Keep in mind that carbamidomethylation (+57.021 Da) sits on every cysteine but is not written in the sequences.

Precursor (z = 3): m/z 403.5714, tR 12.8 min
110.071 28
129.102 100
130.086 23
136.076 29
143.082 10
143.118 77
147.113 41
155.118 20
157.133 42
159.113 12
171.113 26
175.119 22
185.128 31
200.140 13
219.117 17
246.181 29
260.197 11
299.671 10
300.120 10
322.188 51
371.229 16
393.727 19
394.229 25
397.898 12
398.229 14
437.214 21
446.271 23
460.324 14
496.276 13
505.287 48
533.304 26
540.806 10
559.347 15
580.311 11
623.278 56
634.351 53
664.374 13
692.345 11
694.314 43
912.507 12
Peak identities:
m/z 147.113: y1
m/z 260.197: y2
m/z 912.507: y8
m/z 505.287: y9++
m/z 540.806: y10++
m/z 200.140: b2
m/z 129.102: y1-H2O
m/z 130.086: y1-NH3
m/z 397.898: parent-NH3+++
m/z 110.071: imm(H)
m/z 398.229: parent-NH3+++ isotope
First choice: KAPSDLHSIIK, almost certain
Mods: none
Monoisotopic mass: 1207.6925 Da
Precursor error: -0.1 ppm
Stretches of unproven order: S4-I9

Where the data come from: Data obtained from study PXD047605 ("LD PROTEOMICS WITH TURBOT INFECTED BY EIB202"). Sample: Scophthalmus maximus. Recorded for this sample: material: liver lipid droplets; time: 48 hours post-injection; treatment: PBS injection (control). Protein digestion was performed with trypsin. Instrument: Q Exactive HF; fragmentation: HCD.